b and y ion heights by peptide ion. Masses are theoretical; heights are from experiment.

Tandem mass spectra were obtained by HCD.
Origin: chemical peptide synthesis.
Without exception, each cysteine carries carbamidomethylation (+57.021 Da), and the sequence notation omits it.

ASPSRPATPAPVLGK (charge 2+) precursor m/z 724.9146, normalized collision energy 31
147.113   270 y1, 159.076   80 b2, 204.134   890 y2, 256.129   20 b3, 317.218   860 y3, 384.704   30 b8++, 416.287   20 y4, 433.230   50 b9++, 468.749   220 b10++, 499.262   180 b5,
513.340   550 y5, 517.275   540 b11++, 553.838   20 y11++, 566.809   160 b12++, 584.377   10 y6, 623.351   60 b13++, 645.880   480 y13++, 651.862   50 b14++, 667.352   60 b7, 681.429   190 y7,
689.396   70 y14++, 768.400   260 b8, 782.477   30 y8, 865.453   50 b9, 936.490   1000 b10, 950.567   150 y10, 1033.542   20 b11, 1132.611   630 b12, 1193.700   10 y12, 1245.695   410 b13,
1290.753   50 y13, 1302.716   180 b14

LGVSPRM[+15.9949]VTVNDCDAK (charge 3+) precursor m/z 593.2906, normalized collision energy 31
147.113   170 y1, 171.113   260 b2, 218.150   330 y2, 270.181   90 b3, 333.177   70 y3, 357.213   50 b4, 379.205   20 b7++, 428.739   10 b8++, 479.263   20 b9++, 493.208   200 y4,
608.234   120 y5, 662.803   10 y11++, 711.329   350 y12++, 722.277   370 y6, 723.347   300 b13++, 754.845   790 y13++, 757.403   40 b7, 804.379   310 y14++, 821.346   210 y7, 832.890   1000 y15++,
856.471   20 b8, 922.393   120 y8, 957.519   50 b9, 1021.462   20 y9

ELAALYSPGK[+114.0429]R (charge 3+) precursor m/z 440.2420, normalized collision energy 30
175.119   50 y1, 243.134   70 b2, 286.169   620 y4++, 314.171   40 b3, 329.685   120 y5++, 385.208   80 b4, 411.217   50 y6++, 417.257   40 y2, 467.759   20 y7++, 474.278   220 y3,
498.292   60 b5, 571.331   1000 y4, 658.363   560 y5, 661.356   20 b6, 821.426   250 y6, 934.510   30 y7

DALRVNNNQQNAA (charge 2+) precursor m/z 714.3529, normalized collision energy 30
161.092   160 y2, 187.071   120 b2, 275.135   140 y3, 403.194   130 y4, 449.230   210 b8++, 456.257   430 b4, 513.260   440 b9++, 555.325   240 b5, 577.289   340 b10++, 634.311   250 b11++,
645.295   60 y6, 669.368   350 b6, 669.829   1000 b12++, 783.411   400 b7, 897.454   510 b8, 1025.512   630 b9, 1153.571   530 b10

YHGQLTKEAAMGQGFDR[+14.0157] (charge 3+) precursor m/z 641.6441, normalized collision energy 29
189.135   120 y1, 301.130   590 b2, 358.151   70 b3, 412.690   30 y7++, 451.230   30 y3, 479.243   70 b8++, 486.210   70 b4, 508.251   190 y4, 514.762   110 b9++, 550.280   110 b10++,
599.294   120 b5, 612.296   100 y11++, 615.800   90 b11++, 636.310   150 y5, 644.311   20 b12++, 662.819   60 y12++, 693.331   640 y6, 700.341   140 b6, 719.361   100 y13++, 783.391   70 y14++,
811.901   1000 y15++, 824.372   360 y7, 895.409   280 y8, 966.446   210 y9, 1028.516   20 b9, 1095.489   150 y10, 1099.553   70 b10, 1223.584   30 y11

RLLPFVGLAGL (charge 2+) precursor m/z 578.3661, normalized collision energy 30
132.102   220 y1, 189.123   390 y2, 260.160   190 y3, 270.192   20 b2, 314.202   10 b5++, 363.737   90 b6++, 373.245   20 y4, 383.277   180 b3, 392.247   370 b7++, 430.266   40 y5,
448.789   140 b8++, 484.308   50 b9++, 512.819   20 b10++, 529.334   20 y6, 627.398   210 b5, 726.466   230 b6, 773.456   50 y8, 783.488   1000 b7, 896.572   460 b8, 967.609   310 b9,
1024.630   170 b10

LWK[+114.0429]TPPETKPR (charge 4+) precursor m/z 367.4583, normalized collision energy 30
175.119   60 y1, 251.161   90 y4++, 272.172   410 y2, 275.492   10 y7+++, 300.171   100 b2, 315.682   20 y5++, 364.208   490 y6++, 389.888   10 y9+++, 400.267   70 y3, 412.735   1000 y7++,
451.914   30 y10+++, 463.259   90 y8++, 501.314   320 y4, 542.309   30 b3, 630.357   210 y5, 727.410   550 y6, 824.462   170 y7, 925.510   40 y8

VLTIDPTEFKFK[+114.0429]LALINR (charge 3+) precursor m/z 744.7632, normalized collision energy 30
175.119   30 y1, 213.160   200 b2, 289.162   20 y2, 314.207   130 b3, 402.246   40 y3, 427.292   10 b4, 515.330   50 y4, 542.318   40 b5, 586.367   80 y5, 608.880   40 y9++,
682.414   50 y10++, 699.451   70 y6, 746.935   40 y11++, 797.459   80 y12++, 845.986   1000 y13++, 903.499   560 y14++, 941.589   30 y7, 960.041   170 y15++, 1010.565   490 y16++, 1067.107   60 y17++,
1088.657   50 y8, 1216.752   40 y9, 1363.821   20 y10

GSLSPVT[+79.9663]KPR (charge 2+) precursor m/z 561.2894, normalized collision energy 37
145.061   310 b2, 175.119   210 y1, 258.145   590 b3, 272.172   940 y2, 345.177   580 b4, 389.205   1000 y6++, 400.267   620 y3, 432.721   450 y7++, 442.230   100 b5, 581.281   70 y4,
777.402   520 y6, 864.434   200 y7

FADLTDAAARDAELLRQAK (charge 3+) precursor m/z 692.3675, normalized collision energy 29
147.113   10 y1, 219.113   210 b2, 334.140   300 b3, 364.742   10 y6++, 447.224   20 b4, 464.782   30 y8++, 548.271   10 b5, 600.346   10 y10++, 615.394   20 y5, 635.865   30 y11++,
663.298   20 b6, 671.383   60 y12++, 706.902   200 y13++, 728.478   30 y6, 764.416   280 y14++, 814.939   650 y15++, 865.447   60 b16++, 871.481   270 y16++, 928.995   900 y17++, 929.476   1000 b17++,
964.513   340 y18++, 964.995   370 b18++, 1147.538   10 b11

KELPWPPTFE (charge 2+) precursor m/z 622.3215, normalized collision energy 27
148.060   170 y1, 258.145   20 b2, 295.129   280 y2, 371.229   220 b3, 376.211   40 b6++, 396.177   10 y3, 468.282   40 b4, 493.229   160 y4, 548.795   20 b9++, 590.282   1000 y5,
654.361   560 b5, 751.414   90 b6, 776.361   30 y6, 848.466   10 b7, 873.414   80 y7, 949.514   190 b8, 986.498   20 y8, 1096.583   80 b9

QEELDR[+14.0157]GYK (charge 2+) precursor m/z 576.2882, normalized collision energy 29
147.113   400 y1, 258.108   250 b2, 310.176   160 y2, 367.198   150 y3, 383.216   210 y6++, 387.151   80 b3, 447.738   270 y7++, 503.235   640 b8++, 512.259   190 y8++, 537.314   570 y4,
652.341   440 y5, 765.425   380 y6, 894.468   1000 y7, 1005.464   220 b8, 1023.511   190 y8

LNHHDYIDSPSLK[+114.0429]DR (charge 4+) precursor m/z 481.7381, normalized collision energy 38
175.119   480 y1, 228.134   50 b2, 251.630   20 b4++, 266.646   10 y3++, 277.156   20 y6+++, 290.146   430 y2, 309.143   140 b5++, 323.188   30 y4++, 365.193   120 b3, 390.675   350 b6++,
415.230   130 y6++, 447.217   120 b7++, 502.252   90 b4, 504.730   480 b8++, 516.259   30 y8++, 532.284   1000 y3, 548.246   270 b9++, 596.773   20 b10++, 617.279   310 b5, 640.289   20 b11++,
645.368   500 y4, 732.400   460 y5, 780.342   360 b6, 829.453   130 y6, 893.426   90 b7, 916.485   30 y7, 1008.453   100 b8, 1031.512   30 y8, 1095.485   60 b9